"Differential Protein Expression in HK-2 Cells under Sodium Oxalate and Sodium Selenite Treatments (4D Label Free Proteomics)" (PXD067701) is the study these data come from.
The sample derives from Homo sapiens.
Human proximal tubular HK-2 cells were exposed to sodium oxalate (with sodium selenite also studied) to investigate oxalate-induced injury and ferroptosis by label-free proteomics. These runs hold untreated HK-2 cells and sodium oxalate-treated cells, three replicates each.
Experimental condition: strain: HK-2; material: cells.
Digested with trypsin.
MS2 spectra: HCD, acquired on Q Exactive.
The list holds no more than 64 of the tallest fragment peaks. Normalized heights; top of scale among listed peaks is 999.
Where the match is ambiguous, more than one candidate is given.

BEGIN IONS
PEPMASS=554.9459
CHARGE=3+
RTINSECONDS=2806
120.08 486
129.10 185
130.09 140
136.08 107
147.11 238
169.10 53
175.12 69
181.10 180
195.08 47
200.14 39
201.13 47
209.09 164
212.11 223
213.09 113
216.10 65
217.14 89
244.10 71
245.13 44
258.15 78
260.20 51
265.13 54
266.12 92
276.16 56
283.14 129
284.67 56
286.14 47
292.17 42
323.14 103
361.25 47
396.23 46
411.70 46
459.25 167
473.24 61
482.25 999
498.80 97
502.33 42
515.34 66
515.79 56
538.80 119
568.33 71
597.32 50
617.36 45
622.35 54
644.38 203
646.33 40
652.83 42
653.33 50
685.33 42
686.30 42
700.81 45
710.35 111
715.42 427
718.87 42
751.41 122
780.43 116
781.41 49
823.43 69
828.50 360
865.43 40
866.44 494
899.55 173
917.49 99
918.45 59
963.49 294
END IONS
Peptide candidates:
1) EPNEYIHYDLLEK	firm, 99%
Modifications: none
Molecular formula: C76H111N17O25
Calculated monoisotopic mass: 1661.7937 Da
Bond coverage: 9 of 12
Species: Homo sapiens
Termini: one end was not made by the enzyme
Order not fixed by the main ion series: E1-P2, N3-E4
Identified fragments:
mz,ion
129.10,y1-18
130.09,y1-17
136.08,immonium Y
147.11,y1
209.09,b2-18
258.15,y2-18
276.16,y2
323.14,b3-18
459.25,y7^2+
502.33,y4
515.79,y8^2+
597.32,y9^2+
617.36,y5
652.83,y10-18^2+
653.33,y10-17^2+
685.33,b11-18^2+
710.35,y11-17^2+
718.87,y11^2+
780.43,y6
917.49,y7